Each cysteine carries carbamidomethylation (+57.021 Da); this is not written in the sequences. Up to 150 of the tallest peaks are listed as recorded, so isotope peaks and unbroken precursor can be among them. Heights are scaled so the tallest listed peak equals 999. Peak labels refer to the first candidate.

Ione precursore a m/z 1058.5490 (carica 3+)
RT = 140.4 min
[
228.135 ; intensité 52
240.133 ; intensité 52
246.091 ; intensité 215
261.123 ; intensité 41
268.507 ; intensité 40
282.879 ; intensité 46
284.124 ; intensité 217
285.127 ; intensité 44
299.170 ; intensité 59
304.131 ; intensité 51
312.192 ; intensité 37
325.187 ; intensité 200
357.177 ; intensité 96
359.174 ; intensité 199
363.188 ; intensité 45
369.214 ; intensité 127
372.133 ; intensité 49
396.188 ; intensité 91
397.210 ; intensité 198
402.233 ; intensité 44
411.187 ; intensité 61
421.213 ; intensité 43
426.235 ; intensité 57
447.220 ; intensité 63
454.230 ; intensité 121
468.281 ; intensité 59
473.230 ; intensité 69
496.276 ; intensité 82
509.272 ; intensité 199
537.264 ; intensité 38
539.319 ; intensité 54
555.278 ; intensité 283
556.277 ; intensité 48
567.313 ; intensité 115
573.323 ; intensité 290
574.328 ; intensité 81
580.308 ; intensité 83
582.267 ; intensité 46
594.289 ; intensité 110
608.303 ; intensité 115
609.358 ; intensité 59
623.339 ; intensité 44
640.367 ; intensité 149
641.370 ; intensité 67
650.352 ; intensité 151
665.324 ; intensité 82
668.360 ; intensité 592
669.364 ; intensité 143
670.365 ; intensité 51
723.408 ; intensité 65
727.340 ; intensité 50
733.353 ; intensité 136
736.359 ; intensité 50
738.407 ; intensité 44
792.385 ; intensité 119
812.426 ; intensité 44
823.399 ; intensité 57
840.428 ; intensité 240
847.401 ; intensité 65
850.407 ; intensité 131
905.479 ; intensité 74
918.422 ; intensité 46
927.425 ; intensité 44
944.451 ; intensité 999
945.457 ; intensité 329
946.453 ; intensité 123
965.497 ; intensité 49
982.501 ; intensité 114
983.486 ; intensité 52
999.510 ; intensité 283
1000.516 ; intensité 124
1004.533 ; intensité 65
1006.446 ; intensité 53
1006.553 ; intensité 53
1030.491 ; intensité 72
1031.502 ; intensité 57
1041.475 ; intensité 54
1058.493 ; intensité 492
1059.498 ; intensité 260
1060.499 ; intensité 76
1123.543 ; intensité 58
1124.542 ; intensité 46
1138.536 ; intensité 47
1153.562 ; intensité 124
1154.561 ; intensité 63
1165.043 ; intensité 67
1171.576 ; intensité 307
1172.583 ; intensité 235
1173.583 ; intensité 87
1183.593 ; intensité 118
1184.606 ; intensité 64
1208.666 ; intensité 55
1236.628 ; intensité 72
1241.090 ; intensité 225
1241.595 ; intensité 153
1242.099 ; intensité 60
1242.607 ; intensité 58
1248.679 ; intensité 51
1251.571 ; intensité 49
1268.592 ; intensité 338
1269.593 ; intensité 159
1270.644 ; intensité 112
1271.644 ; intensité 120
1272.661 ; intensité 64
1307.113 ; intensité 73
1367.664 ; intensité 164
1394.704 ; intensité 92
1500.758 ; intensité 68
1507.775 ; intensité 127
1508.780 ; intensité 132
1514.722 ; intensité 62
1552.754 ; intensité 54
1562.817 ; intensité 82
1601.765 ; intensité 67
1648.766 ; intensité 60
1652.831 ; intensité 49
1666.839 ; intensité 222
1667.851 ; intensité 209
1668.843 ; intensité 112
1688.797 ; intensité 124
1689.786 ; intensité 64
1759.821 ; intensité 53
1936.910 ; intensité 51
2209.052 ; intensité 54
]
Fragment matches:
m/z 363.19: y3
m/z 573.32: y5
m/z 733.35: y6
m/z 847.40: y7
m/z 944.45: y8
m/z 1171.58: y10
m/z 1270.64: y11
m/z 1666.84: y15
m/z 312.19: b3
m/z 426.24: b4
m/z 555.28: b5
m/z 668.36: b6
m/z 999.51: b9
m/z 1183.59: b11
m/z 1394.70: b13
m/z 1507.78: b14
m/z 927.43: y8-NH3
m/z 1041.48: y9-NH3
m/z 1153.56: y10-H2O
m/z 1552.75: y14-NH3
m/z 537.26: b5-H2O
m/z 650.35: b6-H2O
m/z 982.50: b9-NH3
m/z 640.37: a6
m/z 284.12: int PAD
m/z 325.19: int PIN
m/z 357.18: int INE
m/z 372.13: int PNC
m/z 396.19: int PSPN
m/z 397.21: int LPAD
m/z 454.23: int PINE
m/z 496.28: int PADLV
m/z 509.27: int PSPNL
m/z 567.31: int PINEI
m/z 582.27: int PNCPL
m/z 608.30: int PNLPAD
m/z 609.36: int PADLVL
m/z 285.13: int PAD 13C
m/z 556.28: b5 13C
m/z 574.33: y5 13C
m/z 641.37: a6 13C
m/z 669.36: b6 13C
m/z 670.37: b6 13C2
m/z 945.46: y8 13C
m/z 946.45: y8 13C2
m/z 1000.52: b9 13C
m/z 1154.56: y10-H2O 13C
m/z 1172.58: y10 13C
m/z 1173.58: y10 13C2
m/z 1184.61: b11 13C
m/z 1271.64: y11 13C
m/z 1508.78: b14 13C
m/z 1667.85: y15 13C
m/z 1668.84: y15 13C2
Call: TPINEIPYAPSPNLPADLVLNPNCPLSEK
Reliability: near certain, 99%
PTMs: only the fixed ones
Molecular formula: C142H225N35O45S
Explained intensity: 57%
Backbone bonds with an ion: 15 of 28
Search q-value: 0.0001
Protein's organism: Sparus aurata
Neutral mass: 3172.625 Da
Residues the ladder does not order: T1-I3, P7-A9, P10-S11, P12-N13, P15-L18, L20-N21, P25-L26, S27-K29

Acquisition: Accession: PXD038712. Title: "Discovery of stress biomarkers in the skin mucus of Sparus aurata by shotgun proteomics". Source species: Sparus aurata. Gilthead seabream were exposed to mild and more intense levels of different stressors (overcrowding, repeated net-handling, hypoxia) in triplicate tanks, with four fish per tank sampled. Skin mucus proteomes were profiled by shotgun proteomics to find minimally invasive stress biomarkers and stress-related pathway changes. Enzyme used for proteolysis: trypsin. Spectra from Q Exactive.